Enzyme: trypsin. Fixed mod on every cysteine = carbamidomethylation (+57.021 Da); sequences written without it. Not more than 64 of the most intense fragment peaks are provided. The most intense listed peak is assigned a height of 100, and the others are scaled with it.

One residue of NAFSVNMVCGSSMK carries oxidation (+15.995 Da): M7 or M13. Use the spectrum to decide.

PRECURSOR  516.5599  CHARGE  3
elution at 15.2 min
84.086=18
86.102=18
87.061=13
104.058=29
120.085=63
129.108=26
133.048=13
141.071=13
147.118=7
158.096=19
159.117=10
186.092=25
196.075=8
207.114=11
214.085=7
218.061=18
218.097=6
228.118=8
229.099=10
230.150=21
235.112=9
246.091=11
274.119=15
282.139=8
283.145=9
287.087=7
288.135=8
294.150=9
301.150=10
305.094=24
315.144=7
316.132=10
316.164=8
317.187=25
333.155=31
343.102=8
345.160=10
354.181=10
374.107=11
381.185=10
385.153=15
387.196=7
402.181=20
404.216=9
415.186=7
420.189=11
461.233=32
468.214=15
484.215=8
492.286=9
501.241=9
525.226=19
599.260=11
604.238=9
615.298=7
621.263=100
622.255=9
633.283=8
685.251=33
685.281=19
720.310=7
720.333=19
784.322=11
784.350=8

The residue carrying it is M13: NAFSVNMVCGSSM[+15.9949]K. On the basis of y4 at 468.214, y5 at 525.226 and y6 at 685.251, the site that fits is M13, not M7.

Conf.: secure
Fragment annotation:
m/z 147.118: y1
m/z 294.150: y2
m/z 381.185: y3
m/z 468.214: y4
m/z 525.226: y5
m/z 685.251: y6
m/z 784.322: y7
m/z 186.092: b2
m/z 333.155: b3
m/z 420.189: b4
m/z 633.283: b6
m/z 230.150: y2-CH4SO
m/z 317.187: y3-CH4SO
m/z 404.216: y4-CH4SO
m/z 461.233: y5-CH4SO
m/z 621.263: y6-CH4SO
m/z 720.333: y7-CH4SO
m/z 599.260: y11-H2O 2+
m/z 315.144: b3-H2O
m/z 316.132: b3-NH3
m/z 402.181: b4-H2O
m/z 501.241: b5-H2O
m/z 615.298: b6-H2O
m/z 158.096: a2
m/z 283.145: SVN-H2O internal
m/z 301.150: SVN internal
m/z 305.094: CGS internal
m/z 345.160: VNM internal